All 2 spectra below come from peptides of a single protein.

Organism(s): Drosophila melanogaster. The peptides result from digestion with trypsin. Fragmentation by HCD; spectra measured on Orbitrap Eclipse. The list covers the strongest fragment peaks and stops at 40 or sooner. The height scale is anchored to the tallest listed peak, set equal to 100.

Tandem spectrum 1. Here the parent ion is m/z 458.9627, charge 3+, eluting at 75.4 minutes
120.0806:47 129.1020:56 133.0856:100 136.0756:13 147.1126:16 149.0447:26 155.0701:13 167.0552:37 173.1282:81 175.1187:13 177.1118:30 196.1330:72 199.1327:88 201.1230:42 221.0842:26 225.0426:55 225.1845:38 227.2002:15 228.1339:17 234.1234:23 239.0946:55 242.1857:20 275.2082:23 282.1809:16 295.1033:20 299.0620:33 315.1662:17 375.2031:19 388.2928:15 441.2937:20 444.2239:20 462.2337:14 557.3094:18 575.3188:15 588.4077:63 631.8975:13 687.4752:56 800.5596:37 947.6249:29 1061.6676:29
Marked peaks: 147.1126 (y1+), 275.2082 (y2+), 388.2928 (y3+), 588.4077 (y5+), 687.4752 (y6+), 800.5596 (y7+), 947.6249 (y8+), 1061.6676 (y9+), 201.1230 (b2+), 575.3188 (b5+), 129.1020 (y1-H2O+), 557.3094 (b5-H2O+), 173.1282 (a2+), 315.1662 (internal SIN), 375.2031 (internal INF), 462.2337 (internal SINF), 120.0806 (Imm-F)
ID: LSINFLVSLLKK 99%

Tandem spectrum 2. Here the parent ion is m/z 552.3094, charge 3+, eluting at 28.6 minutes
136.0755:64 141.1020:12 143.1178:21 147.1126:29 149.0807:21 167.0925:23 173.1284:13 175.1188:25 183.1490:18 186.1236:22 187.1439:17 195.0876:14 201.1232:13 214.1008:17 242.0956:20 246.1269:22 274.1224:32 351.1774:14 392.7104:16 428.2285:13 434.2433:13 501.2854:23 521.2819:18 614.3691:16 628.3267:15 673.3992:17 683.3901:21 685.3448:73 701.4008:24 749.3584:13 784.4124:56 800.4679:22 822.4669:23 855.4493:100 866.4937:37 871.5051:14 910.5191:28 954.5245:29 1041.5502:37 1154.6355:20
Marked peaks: 147.1126 (y1+), 434.2433 (y4+), 628.3267 (y5+), 685.3448 (y6+), 784.4124 (y7+), 392.7104 (y7++), 855.4493 (y8+), 428.2285 (y8++), 954.5245 (y9+), 1041.5502 (y10+), 521.2819 (y10++), 1154.6355 (y11+), 501.2854 (b4+), 614.3691 (b5+), 701.4008 (b6+), 800.4679 (b7+), 871.5051 (b8+), 683.3901 (b6-H2O+), 173.1284 (internal LS-CO), 201.1232 (internal LS), 246.1269 (internal LC[+57.0215]-CO), 274.1224 (internal LC[+57.0215]), 351.1774 (internal VGH[+57.0215])
ID: KVLC[+57.0215]LSVAVGH[+57.0215]VGMK 85%

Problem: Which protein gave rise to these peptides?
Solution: Large ribosomal subunit protein uL1 (RpL10Ab, Q9VTP4).

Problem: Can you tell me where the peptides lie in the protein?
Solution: KVLCLSVAVGHVGMK (161-175), LSINFLVSLLKK (185-196).

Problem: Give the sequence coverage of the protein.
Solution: 27 of 217 residues (12%).